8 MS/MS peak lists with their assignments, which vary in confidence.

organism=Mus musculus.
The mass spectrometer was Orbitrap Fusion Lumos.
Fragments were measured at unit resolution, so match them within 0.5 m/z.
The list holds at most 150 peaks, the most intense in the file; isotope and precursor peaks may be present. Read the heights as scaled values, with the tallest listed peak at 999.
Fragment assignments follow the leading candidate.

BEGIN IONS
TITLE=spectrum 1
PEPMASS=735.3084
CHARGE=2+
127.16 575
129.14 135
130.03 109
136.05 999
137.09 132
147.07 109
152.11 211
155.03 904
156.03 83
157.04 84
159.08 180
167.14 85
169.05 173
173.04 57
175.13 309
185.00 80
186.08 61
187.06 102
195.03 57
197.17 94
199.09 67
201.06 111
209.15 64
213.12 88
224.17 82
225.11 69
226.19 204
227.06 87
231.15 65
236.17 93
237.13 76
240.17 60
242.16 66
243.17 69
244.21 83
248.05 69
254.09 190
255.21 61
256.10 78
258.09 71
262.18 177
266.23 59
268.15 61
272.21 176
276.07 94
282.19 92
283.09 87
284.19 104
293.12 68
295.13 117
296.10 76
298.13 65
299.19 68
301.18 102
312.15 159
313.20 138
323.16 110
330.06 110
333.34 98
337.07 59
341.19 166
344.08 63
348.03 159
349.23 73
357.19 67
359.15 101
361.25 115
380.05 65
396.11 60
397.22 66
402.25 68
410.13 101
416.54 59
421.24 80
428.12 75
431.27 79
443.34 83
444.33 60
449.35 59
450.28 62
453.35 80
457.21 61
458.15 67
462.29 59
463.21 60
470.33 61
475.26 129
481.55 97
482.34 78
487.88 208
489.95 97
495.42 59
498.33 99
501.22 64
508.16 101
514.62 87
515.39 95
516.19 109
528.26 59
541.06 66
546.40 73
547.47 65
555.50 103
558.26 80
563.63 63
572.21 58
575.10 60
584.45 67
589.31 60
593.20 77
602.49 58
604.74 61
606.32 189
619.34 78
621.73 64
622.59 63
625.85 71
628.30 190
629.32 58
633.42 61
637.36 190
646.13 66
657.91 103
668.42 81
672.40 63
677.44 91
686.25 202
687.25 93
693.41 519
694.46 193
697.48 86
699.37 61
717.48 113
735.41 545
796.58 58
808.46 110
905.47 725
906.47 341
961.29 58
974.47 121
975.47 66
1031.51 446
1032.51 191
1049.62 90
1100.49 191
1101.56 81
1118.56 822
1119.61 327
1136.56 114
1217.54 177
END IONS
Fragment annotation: 127.16 [a2], 155.03 [b2], 175.13 [y1], 226.19 [a3], 236.17 [b3-H2O], 254.09 [b3], 262.18 [y2], 323.16 [b4-H2O], 341.19 [b4], 361.25 [y3], 453.35 [y8++], 475.26 [y4], 589.31 [y5-NH3], 606.32 [y5], 693.41 [y6], 694.46 [y6 iso1], 808.46 [y7], 905.47 [y8], 906.47 [y8 iso1], 974.47 [y9-H3PO4], 975.47 [y9-H3PO4 iso1], 1031.51 [y10-H3PO4], 1032.51 [y10-H3PO4 iso1], 1118.56 [y11-H3PO4], 1119.61 [y11-H3PO4 iso1], 1217.54 [y12-H3PO4]
First choice: GPVSGS[Phospho]PDSMNVSR
How sure: confident, 99%
Alternative assignments: none
Formula: C55H93N18O25PS
Calculated mass: 1468.6018 Da
Backbone bonds with an ion: 11 of 13
From protein: Inhibitor of nuclear factor kappa-B kinase subunit beta (Ikbkb, O88351)

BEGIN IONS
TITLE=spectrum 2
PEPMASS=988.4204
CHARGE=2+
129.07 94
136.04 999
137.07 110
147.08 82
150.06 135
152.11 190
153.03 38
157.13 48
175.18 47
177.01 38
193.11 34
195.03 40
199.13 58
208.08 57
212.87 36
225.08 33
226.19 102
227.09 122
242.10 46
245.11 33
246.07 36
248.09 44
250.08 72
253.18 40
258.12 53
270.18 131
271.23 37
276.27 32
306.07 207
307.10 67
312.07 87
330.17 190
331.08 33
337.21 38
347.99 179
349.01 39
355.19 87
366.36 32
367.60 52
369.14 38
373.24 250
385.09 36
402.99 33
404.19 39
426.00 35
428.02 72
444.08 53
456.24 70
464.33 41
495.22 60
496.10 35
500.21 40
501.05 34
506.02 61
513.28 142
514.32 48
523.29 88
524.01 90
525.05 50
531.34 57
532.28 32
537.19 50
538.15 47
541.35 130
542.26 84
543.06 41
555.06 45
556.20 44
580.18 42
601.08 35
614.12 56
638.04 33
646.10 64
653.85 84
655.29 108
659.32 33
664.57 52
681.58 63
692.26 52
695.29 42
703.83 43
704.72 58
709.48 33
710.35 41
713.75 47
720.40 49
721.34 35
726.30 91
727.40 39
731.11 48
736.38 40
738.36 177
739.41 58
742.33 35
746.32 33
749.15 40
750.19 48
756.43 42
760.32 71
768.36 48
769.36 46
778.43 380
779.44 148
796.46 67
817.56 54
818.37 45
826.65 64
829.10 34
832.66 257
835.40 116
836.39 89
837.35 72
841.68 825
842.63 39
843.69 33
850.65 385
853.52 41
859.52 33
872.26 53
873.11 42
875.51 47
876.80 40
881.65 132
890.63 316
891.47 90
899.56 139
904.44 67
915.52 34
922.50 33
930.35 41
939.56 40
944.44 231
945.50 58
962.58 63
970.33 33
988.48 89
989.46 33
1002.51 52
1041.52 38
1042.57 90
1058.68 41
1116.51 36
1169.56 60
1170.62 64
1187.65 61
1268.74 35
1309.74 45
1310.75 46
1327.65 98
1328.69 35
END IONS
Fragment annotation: 129.07 [a1 or y1-H2O], 147.08 [y1], 253.18 [b2-NH3], 270.18 [b2], 276.27 [y2], 355.19 [y3-H2O], 373.24 [y3], 456.24 [y4-H3PO4], 513.28 [y5-H3PO4 or a5], 523.29 [b5-H2O], 541.35 [b5], 709.48 [b7], 738.36 [y7-H3PO4], 778.43 [b8-H3PO4], 779.44 [b8-H3PO4 iso1], 850.65 [b15++], 875.51 [b9-H3PO4], 1002.51 [y9-H3PO4], 1042.57 [b10-H3PO4], 1169.56 [y10-H3PO4]
First choice: RLPSSPAS[Phospho]PS[Phospho]PKGT[Phospho]PEK
How sure: fairly confident, 95%
Alternative assignments: none
Formula: C75H129N22O34P3
Calculated mass: 1974.8254 Da
Backbone bonds with an ion: 6 of 16
From protein: Band 4.1-like protein 1 (Epb41l1, Q9Z2H5)

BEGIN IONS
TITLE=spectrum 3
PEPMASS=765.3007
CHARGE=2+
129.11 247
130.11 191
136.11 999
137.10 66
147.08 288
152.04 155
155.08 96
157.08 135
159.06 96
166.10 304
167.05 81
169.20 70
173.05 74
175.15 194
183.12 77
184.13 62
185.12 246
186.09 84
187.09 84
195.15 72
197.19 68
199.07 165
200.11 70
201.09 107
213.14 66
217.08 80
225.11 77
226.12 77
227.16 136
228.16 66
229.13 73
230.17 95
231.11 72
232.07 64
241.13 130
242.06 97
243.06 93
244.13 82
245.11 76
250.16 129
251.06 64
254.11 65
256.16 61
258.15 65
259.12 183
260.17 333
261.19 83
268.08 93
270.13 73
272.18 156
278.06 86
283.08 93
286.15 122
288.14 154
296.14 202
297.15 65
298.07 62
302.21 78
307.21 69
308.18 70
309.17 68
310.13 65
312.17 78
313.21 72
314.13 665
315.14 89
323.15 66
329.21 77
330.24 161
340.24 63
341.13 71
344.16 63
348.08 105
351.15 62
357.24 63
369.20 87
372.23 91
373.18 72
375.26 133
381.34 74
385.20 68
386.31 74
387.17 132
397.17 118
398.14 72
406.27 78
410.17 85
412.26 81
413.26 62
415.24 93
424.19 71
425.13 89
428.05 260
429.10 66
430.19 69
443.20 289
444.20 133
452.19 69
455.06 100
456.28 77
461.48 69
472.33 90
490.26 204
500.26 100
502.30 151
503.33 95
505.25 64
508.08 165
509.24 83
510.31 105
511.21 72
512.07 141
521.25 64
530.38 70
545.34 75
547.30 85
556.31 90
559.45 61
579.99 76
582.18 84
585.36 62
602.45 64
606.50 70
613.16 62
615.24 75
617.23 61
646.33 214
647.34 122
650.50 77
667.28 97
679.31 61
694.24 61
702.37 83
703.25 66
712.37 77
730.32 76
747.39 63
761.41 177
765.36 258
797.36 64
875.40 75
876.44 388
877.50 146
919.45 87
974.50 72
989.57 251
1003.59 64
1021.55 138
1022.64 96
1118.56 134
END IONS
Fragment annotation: 129.11 [y1-H2O], 147.08 [y1], 185.12 [b2-H3PO4], 260.17 [y2], 283.08 [b2], 314.13 [b3-H3PO4], 357.24 [y3-H2O], 375.26 [y3], 443.20 [b4-H3PO4], 490.26 [y4], 556.31 [b5-H3PO4], 646.33 [y6], 761.41 [y7], 876.44 [y8], 877.50 [y8 iso1], 989.57 [y9], 1118.56 [y10]
First choice: S[Phospho]DEELDDGVDDLK
How sure: confident, 99%
Alternative assignments: none
Formula: C58H93N14O32P
Calculated mass: 1528.5818 Da
Backbone bonds with an ion: 10 of 12
From protein: DmX-like protein 1 (Dmxl1, Q6PNC0)

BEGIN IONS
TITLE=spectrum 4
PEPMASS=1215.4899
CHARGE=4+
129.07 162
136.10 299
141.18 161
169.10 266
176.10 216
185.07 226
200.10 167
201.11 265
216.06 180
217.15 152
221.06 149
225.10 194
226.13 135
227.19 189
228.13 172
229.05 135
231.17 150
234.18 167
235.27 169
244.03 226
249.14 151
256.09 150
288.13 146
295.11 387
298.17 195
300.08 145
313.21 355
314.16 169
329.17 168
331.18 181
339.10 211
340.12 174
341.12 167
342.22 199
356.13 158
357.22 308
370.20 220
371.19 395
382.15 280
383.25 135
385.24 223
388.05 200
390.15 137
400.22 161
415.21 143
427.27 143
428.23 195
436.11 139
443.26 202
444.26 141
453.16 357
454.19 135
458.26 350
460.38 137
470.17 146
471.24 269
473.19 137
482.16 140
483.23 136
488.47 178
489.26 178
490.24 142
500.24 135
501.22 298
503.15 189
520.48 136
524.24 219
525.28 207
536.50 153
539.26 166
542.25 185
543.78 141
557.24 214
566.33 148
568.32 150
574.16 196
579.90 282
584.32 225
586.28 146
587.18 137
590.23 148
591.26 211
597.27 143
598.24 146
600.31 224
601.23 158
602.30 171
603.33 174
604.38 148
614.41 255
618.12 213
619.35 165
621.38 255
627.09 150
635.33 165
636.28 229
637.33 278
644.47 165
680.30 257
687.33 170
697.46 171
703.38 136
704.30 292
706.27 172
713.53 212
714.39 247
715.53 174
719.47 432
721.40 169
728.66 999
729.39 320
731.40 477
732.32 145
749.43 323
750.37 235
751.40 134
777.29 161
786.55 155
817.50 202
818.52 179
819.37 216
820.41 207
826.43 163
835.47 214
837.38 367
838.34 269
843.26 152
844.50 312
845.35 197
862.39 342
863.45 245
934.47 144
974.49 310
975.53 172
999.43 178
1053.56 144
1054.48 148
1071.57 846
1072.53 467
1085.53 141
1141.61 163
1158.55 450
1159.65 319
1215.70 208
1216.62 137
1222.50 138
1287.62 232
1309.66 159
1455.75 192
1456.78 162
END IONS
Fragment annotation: nothing assigned
First choice: unidentified

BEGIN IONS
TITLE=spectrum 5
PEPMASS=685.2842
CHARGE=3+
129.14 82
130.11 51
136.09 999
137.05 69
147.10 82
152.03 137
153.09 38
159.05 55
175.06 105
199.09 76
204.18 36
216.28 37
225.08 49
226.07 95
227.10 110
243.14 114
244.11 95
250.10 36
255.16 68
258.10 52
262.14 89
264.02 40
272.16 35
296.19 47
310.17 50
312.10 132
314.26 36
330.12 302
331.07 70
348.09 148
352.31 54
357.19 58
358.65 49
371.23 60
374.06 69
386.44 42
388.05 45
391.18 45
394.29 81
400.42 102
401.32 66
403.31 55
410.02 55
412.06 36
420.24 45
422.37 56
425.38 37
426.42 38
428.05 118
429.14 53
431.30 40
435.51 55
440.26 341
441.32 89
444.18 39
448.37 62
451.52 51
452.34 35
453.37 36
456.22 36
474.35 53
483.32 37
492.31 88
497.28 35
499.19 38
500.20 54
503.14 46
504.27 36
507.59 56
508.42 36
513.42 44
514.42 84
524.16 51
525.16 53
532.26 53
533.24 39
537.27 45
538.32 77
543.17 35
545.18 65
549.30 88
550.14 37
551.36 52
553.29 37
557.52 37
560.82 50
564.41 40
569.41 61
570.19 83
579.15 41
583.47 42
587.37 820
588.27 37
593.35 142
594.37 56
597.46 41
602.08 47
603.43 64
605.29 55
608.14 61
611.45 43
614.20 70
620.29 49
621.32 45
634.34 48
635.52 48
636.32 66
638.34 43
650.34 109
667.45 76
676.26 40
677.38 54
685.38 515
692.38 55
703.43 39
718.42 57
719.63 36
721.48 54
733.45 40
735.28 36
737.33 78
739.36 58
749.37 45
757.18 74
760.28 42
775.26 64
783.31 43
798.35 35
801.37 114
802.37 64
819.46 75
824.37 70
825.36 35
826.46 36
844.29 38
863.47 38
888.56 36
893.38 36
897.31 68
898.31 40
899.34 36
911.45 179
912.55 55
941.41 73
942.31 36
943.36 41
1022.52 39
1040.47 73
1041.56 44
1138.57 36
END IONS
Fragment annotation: 129.14 [y1-H2O], 147.10 [y1], 226.07 [b2-H2O], 227.10 [b2-NH3], 262.14 [y2], 357.19 [b3], 391.18 [y3], 440.26 [b4-H3PO4], 441.32 [b4-H3PO4 iso1], 492.31 [y4], 538.32 [b4], 549.30 [y5], 550.14 [y5 iso1], 650.34 [y6], 737.33 [y7], 819.46 [b7-H3PO4], 824.37 [y8], 825.36 [y8 iso1], 911.45 [y9], 912.55 [y9 iso1], 1040.47 [y10], 1041.56 [y10 iso1]
First choice: SRLT[Phospho]PTT[Phospho]PESSSTGTEDK
How sure: leaning, 75%
Alternative assignments: SRLT[Phospho]PT[Phospho]TPESSSTGTEDK [doubtful, 10%]; S[Phospho]RLTPTT[Phospho]PESSSTGTEDK [doubtful, 5%]
Same sequence; the site is what is uncertain.
From protein: Sequestosome-1 (Sqstm1, Q64337)

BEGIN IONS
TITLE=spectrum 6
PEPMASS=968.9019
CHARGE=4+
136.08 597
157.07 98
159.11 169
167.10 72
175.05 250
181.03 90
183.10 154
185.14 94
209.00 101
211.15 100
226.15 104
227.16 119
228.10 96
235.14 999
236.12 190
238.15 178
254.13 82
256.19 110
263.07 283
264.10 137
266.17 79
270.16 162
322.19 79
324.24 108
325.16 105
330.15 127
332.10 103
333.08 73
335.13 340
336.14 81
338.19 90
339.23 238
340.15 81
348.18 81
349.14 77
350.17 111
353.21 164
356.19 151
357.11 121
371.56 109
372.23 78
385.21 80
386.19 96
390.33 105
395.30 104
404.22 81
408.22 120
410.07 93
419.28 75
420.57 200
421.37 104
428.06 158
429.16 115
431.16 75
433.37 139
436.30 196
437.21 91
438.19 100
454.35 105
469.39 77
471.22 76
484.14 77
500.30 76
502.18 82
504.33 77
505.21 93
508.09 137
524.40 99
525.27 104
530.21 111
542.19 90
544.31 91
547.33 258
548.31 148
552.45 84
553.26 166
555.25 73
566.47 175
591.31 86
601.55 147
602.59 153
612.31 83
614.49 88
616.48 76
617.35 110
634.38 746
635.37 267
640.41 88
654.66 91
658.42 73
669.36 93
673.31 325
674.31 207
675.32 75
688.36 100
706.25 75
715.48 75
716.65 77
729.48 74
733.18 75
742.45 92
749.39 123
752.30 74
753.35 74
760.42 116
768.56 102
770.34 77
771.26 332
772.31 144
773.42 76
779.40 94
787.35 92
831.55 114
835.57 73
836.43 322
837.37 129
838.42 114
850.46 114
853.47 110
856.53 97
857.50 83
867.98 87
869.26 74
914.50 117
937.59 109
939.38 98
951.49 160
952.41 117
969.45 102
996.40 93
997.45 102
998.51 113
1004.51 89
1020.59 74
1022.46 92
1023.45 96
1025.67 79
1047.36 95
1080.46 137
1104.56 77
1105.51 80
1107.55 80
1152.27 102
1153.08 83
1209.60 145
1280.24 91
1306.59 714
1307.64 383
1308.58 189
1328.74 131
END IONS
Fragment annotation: 159.11 [imm(W)], 235.14 [a2], 263.07 [b2], 350.17 [b3], 504.33 [b5], 547.33 [y4], 617.35 [y5-NH3], 634.38 [y5], 635.37 [y5 iso1], 749.39 [y6], 836.43 [y7], 837.37 [y7 iso1], 939.38 [b10-H3PO4], 951.49 [y8], 952.41 [y8 iso1], 1080.46 [y9], 1152.27 [y20++], 1209.60 [y10], 1306.59 [y11], 1307.64 [y11 iso1]
First choice: DFSPGDS[Phospho]PPGT[Phospho]PPASPLSSAWHAFPEEDSDSPQFR
How sure: tentative, 40%
Alternative assignments: DFSPGDS[Phospho]PPGTPPAS[Phospho]PLSSAWHAFPEEDSDSPQFR [doubtful, 20%]; DFS[Phospho]PGDSPPGT[Phospho]PPASPLSSAWHAFPEEDSDSPQFR [doubtful, 15%]; DFS[Phospho]PGDSPPGTPPAS[Phospho]PLSSAWHAFPEEDSDSPQFR [doubtful, 10%]; other [doubtful, 15%]
Same sequence; the site is what is uncertain.
From protein: TBC1 domain family member 4 (Tbc1d4, Q8BYJ6)

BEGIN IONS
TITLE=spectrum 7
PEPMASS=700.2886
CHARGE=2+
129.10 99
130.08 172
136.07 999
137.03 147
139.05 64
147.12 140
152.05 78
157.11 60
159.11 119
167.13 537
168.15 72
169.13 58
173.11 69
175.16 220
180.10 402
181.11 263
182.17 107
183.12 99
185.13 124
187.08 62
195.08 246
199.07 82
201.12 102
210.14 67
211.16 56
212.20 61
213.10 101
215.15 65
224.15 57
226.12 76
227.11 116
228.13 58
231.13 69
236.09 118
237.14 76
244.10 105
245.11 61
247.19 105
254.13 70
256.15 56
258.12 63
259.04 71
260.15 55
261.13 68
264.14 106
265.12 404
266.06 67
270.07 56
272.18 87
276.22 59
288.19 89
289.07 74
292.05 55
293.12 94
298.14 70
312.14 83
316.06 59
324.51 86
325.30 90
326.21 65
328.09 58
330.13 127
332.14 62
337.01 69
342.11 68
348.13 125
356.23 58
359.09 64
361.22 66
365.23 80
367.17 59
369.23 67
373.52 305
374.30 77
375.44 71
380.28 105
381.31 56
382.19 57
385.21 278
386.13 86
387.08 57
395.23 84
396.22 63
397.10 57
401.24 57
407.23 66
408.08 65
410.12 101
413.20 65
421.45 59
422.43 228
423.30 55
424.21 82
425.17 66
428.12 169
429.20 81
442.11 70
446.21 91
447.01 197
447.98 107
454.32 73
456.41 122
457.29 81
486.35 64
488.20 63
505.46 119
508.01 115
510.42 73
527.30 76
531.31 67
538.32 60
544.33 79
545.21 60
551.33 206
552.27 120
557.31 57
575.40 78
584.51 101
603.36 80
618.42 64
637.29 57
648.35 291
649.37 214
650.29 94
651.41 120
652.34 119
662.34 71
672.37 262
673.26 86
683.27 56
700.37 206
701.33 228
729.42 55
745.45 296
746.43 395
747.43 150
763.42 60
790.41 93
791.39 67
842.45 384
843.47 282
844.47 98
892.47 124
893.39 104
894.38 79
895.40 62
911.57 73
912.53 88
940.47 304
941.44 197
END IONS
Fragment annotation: 136.07 [imm(Y)], 157.11 [y1-H2O], 175.16 [y1], 265.12 [a2], 288.19 [y2], 293.12 [b2], 373.52 [y7-H3PO4++ or y6++], 385.21 [y3], 386.13 [y3 iso1], 422.43 [y7++], 454.32 [y4-H3PO4], 551.33 [y5-H3PO4], 552.27 [y4], 557.31 [b4], 648.35 [y6-H3PO4], 649.37 [y5], 650.29 [y5 iso1], 651.41 [p-H3PO4++], 729.42 [y6-NH3], 745.45 [y7-H3PO4], 746.43 [y6], 747.43 [y6 iso1], 843.47 [y7], 844.47 [y7 iso1], 912.53 [y8-H3PO4]
First choice: EYPS[Phospho]PPPS[Phospho]PLR
How sure: confident, 99%
Alternative assignments: none
Formula: C57H88N14O23P2
Calculated mass: 1398.5622 Da
Backbone bonds with an ion: 8 of 10
From protein: Protein TANC2 (Tanc2, A2A690)

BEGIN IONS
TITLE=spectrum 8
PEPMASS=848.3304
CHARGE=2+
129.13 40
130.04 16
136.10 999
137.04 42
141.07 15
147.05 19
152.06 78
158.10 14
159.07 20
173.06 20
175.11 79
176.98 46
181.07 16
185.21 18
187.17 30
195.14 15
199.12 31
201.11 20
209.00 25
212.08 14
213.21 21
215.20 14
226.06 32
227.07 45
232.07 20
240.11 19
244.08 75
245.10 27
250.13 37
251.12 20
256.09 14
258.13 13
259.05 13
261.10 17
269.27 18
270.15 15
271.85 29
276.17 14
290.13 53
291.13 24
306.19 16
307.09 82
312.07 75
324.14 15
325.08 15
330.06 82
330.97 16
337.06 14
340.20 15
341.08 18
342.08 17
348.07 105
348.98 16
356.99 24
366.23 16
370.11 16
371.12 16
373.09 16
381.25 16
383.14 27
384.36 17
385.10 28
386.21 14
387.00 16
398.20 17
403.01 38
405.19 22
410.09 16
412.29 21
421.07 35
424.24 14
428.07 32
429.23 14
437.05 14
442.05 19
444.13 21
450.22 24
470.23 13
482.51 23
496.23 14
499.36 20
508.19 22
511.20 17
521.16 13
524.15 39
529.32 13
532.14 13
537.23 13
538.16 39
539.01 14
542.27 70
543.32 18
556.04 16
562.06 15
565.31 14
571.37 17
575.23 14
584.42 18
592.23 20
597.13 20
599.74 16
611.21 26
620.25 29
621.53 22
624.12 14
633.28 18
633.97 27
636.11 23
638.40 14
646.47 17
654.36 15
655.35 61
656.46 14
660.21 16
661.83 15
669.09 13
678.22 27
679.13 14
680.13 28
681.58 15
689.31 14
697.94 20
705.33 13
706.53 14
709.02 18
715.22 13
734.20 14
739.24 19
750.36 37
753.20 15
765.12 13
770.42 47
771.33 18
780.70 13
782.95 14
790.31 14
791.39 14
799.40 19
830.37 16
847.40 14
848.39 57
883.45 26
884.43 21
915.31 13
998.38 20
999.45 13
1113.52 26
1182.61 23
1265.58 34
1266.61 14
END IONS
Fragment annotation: 175.11 [y1], 187.17 [b2], 226.06 [b3-H2O], 244.08 [b3], 290.13 [y2], 405.19 [y3], 524.15 [y4-H2O], 542.27 [y4], 543.32 [y4 iso1], 655.35 [y5], 656.46 [y5 iso1], 680.13 [b7-H2O], 770.42 [y6], 771.33 [y6 iso1], 883.45 [y7], 998.38 [y8], 999.45 [y8 iso1], 1113.52 [y9], 1182.61 [y10-H3PO4]
First choice: ADGATS[Phospho]DDLDLHDDR
How sure: leaning, 75%
Alternative assignments: ADGAT[Phospho]SDDLDLHDDR [doubtful, 25%]
Same sequence; the site is what is uncertain.
From protein: Tight junction protein 1 (Tjp1, P39447)